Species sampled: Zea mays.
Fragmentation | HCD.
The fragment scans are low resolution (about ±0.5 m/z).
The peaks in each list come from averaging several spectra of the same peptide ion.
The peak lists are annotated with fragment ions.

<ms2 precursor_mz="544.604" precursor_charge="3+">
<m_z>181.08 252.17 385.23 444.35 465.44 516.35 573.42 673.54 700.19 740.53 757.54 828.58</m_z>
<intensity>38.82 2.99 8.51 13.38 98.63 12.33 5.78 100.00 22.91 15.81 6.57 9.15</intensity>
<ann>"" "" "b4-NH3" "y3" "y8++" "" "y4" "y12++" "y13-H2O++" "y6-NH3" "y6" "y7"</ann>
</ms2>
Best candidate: SQADADDTALAEIRR
Match probability: 0.90
Mods: none; Elemental formula: C65H110N22O27; Theoretical neutral mass: 1630.7911 Da; Explained intensity: 84%; Bond coverage: 6 of 14